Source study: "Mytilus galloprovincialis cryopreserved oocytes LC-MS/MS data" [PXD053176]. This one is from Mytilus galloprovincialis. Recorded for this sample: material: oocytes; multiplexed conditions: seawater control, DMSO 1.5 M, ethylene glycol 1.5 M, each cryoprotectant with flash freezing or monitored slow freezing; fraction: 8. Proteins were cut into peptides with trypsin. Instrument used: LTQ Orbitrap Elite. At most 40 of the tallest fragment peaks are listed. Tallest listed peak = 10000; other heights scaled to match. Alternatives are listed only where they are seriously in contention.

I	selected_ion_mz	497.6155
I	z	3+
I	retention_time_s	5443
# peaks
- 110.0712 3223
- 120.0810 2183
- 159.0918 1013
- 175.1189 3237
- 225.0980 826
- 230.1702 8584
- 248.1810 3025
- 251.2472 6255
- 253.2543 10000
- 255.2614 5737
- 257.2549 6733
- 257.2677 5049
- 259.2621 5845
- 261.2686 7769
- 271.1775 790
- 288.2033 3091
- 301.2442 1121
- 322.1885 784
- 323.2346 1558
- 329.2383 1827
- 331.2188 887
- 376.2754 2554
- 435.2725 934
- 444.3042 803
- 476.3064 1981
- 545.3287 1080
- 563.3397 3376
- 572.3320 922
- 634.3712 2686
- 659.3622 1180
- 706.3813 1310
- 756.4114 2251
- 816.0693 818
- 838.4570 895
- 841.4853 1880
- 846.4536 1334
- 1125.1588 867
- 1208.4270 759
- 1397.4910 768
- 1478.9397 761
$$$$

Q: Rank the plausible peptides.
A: (tmt)-VFSATPSHLFR (confidence 0.99)

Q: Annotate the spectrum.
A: 175.1189 = y1 | 322.1885 = y2 | 435.2725 = y3 | 572.3320 = y4 | 659.3622 = y5 | 756.4114 = y6 | 329.2383 = b1 | 476.3064 = b2 | 563.3397 = b3 | 634.3712 = b4 | 545.3287 = b3-H2O | 301.2442 = a1 | 110.0712 = Imm-H | 120.0810 = Imm-F | 230.1702 = intact tag